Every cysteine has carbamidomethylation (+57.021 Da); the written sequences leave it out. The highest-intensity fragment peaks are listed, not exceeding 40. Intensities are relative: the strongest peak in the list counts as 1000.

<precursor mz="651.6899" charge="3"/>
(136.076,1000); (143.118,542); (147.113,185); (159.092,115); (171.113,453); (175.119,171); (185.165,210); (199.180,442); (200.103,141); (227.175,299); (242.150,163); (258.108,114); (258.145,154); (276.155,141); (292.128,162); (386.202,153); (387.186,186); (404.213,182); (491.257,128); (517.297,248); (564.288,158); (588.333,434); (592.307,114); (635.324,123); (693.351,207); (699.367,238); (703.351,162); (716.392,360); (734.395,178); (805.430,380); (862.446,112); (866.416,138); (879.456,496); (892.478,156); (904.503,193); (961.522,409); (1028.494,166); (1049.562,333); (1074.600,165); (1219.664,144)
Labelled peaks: 147.113 y1, 276.155 y2, 404.213 y3, 517.297 y4, 588.333 y5, 716.392 y6, 879.456 y7, 1049.562 y9, 1219.664 y11, 171.113 b2, 242.150 b3, 734.395 b8, 805.430 b9, 904.503 b10, 961.522 b11, 1074.600 b12, 258.145 y2-H2O, 386.202 y3-H2O, 387.186 y3-NH3, 699.367 y6-NH3, 143.118 a2, 200.103 int AQ, 258.108 int QE, 292.128 int YQ, 136.076 immonium Y
Best candidate: VAAQVGHAAVGLYQALQEK (prob. 99%)
Modifications: none | Chemical formula: C87H141N25O26 | Calculated monoisotopic mass: 1952.0480 Da | Error: -0.0 ppm | Explained intensity: 73% | Bonds covered: 13 of 18 | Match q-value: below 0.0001

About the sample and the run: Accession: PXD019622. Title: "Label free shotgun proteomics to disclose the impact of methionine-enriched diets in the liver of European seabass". This sample is of Dicentrarchus labrax origin. The sample: material: liver; time: 85 days of feeding. The proteins had been digested by trypsin. The mass spectrometer was Q Exactive.